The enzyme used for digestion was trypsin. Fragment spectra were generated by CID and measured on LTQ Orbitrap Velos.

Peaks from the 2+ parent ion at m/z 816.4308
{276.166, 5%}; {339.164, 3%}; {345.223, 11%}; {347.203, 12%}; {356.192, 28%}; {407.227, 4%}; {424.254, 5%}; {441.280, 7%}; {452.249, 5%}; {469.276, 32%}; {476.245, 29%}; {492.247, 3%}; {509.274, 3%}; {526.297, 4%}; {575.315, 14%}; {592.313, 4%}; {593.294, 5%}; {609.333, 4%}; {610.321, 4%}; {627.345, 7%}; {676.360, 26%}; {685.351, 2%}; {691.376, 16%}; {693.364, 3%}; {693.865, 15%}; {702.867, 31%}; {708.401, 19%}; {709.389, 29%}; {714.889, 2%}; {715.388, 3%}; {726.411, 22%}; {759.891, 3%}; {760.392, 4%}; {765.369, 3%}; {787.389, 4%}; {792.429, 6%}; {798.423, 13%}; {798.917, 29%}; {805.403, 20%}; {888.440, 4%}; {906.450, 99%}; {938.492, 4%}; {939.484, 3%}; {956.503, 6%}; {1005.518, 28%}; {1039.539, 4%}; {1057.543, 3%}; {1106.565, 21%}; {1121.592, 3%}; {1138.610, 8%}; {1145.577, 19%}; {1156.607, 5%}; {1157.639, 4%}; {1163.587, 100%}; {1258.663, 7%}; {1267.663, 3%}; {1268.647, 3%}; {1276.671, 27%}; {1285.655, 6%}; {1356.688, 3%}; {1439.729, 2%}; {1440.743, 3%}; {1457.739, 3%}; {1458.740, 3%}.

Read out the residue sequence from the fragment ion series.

The precursor, m/z 816.4308 with charge state 2+, has neutral mass 1630.847 Da.

The y series is read from the C-terminus and starts from water plus a proton (19.018):
y2 276.166: +257.148 = possibly E + K, or R + T
y3 347.203: +71.037 = A
y4 476.245: +129.042 = E
y5 575.315: +99.070 = V
y6 676.360: +101.045 = T
y7 805.403: +129.043 = E
y8 906.450: +101.047 = T
y9 1005.518: +99.068 = V
y10 1106.565: +101.047 = T
y11 1163.587: +57.022 = G
y12 1276.671: +113.084 = L/I
Gap between the last y ion and the whole peptide (MH+): 355.18 = a gap, not read here

Reading from the N-terminal end, the b series starts at a proton (1.007):
b? 356.192: +355.185 = a gap, not read here
b? 469.276: +113.084 = L/I
b? 526.297: +57.021 = G
b? 627.345: +101.048 = T
b? 726.411: +99.066 = V
b? 956.503: +230.092 = possibly E + T, or M + V
b? 1057.543: +101.040 = T
b? 1285.655: +228.112 = possibly D + L/I, or E + V, or M + P
b? 1356.688: +71.033 = A
b? 1457.739: +101.051 = T
End of the b ladder to MH+ - H2O: 156.10 = R

These steps get as far as [355.185 Da]LGTVTETVEATR, leaving the gaps open. I and L are not distinguished.

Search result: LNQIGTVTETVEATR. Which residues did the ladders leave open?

LNQ weighs 355.186, for the gap of 355.185.
Total: 1630.853 Da calculated, 1630.847 Da from the precursor.

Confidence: high
Assigned peaks: 276.166 [y2], 347.203 [y3], 476.245 [y4], 575.315 [y5], 676.360 [y6], 805.403 [y7], 906.450 [y8], 1005.518 [y9], 1106.565 [y10], 1163.587 [y11], 1276.671 [y12], 702.867 [y13(2+)], 759.891 [y14(2+)], 356.192 [b3], 469.276 [b4], 526.297 [b5], 627.345 [b6], 726.411 [b7], 956.503 [b9], 1057.543 [b10], 1285.655 [b12], 1356.688 [b13], 1457.739 [b14], 787.389 [y7-18], 888.440 [y8-18], 1145.577 [y11-18], 1258.663 [y12-18], 693.865 [y13-18(2+)], 339.164 [b3-17], 452.249 [b4-17], 509.274 [b5-17], 609.333 [b6-18], 610.321 [b6-17], 708.401 [b7-18], 709.389 [b7-17], 938.492 [b9-18], 939.484 [b9-17], 1039.539 [b10-18], 1138.610 [b11-18], 1439.729 [b14-18], 441.280 [a4], 760.392 [y14(2+) 13C], 1440.743 [b14-18 13C], 1458.740 [b14 13C]